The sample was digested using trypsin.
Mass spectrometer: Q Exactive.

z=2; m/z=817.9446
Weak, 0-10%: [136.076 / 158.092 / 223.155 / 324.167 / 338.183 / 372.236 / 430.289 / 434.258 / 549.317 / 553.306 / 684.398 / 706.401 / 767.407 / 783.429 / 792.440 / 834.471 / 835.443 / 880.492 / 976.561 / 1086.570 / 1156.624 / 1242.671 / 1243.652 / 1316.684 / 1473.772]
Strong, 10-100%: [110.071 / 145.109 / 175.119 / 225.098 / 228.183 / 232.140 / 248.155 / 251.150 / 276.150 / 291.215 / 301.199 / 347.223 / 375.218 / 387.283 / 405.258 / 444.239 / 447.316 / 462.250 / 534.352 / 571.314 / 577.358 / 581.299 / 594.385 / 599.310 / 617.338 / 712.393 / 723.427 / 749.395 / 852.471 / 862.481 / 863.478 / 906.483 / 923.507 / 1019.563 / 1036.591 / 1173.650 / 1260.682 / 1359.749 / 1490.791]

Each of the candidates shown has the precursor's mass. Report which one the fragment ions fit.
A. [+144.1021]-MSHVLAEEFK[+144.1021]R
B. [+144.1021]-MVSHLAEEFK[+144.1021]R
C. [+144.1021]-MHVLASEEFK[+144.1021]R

B, which is [+144.1021]-MVSHLAEEFK[+144.1021]R. Matched fragment ions of the b and y series: 13 for A, 16 for B and 8 for C.

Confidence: probable, 90%
Fragment matches: immonium H 110.071, intact tag 145.109, y1-17 158.092, y1 175.119, int(HL-28) 223.155, int(SH) 225.098, a1 248.155, int(HL) 251.150, b1 276.150, int(VSH) 324.167, int(SHL) 338.183, a2 347.223, b2 375.218, y2-17 430.289, a3 434.258, b3-18 444.239, y2 447.316, b3 462.250, int(EFK[+144.1021]) 549.317, a4 571.314, y3-17 577.358, b4-18 581.299, y3 594.385, b4 599.310, a5 684.398, y4-17 706.401, b5 712.393, y4 723.427, b6 783.429, y5-17 835.443, y5 852.471, y6-17 906.483, y6 923.507, y7-17 1019.563, y7 1036.591, y8-17 1156.624, y8 1173.650, y9-18 1242.671, y9-17 1243.652, y9 1260.682, y10 1359.749